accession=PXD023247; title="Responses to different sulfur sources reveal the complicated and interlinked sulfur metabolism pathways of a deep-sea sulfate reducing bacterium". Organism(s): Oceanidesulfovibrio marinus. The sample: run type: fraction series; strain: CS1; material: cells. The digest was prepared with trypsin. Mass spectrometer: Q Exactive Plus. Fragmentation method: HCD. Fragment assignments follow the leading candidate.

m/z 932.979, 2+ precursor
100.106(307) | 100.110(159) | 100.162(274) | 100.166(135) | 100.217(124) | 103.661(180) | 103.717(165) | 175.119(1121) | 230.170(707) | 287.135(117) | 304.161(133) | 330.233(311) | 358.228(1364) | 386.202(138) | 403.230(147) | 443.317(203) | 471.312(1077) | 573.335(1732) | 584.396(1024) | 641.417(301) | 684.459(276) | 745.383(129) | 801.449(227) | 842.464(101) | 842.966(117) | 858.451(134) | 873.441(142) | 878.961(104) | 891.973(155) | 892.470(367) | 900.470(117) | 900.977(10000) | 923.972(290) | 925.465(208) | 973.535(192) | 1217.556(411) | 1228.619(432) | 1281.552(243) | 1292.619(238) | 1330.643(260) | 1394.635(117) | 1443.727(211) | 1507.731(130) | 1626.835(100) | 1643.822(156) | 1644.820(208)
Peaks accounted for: y1 +R (175.119), y2 +E (304.161), y3 +V (403.230), y5 +AV (573.335), y7 +GD (745.383), y12 (1281.552), y13 +L (1394.635), y14 +L (1507.731), b1 +(tmt)-Q (358.228), b2 +L (471.312), b3 +L (584.396), b4 +G (641.417), b5 +C(cam) (801.449), b7 +TA (973.535), b10 +M(ox)GD (1292.619), y2-NH3 (287.135), y3-NH3 (386.202), y12-CH4SO (1217.556), y13-CH4SO (1330.643), y14-CH4SO (1443.727), b10-CH4SO (1228.619), b14-CH4SO (1626.835), a1 (330.233), a2 (443.317), precursor-CH4SO(2+) (900.977), precursor-H2O(2+) (923.972), whole tag (230.170)
Peptide matches:
* (tmt)-QLLGC(cam)TAM(ox)GDAVVER, probability 99%
Monoisotopic mass: 1863.9386 Da
Explained intensity: 86%
Cleavages seen: 11 of 14
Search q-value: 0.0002
Order taken from the database: T6-A7, G9-D10, A11-V12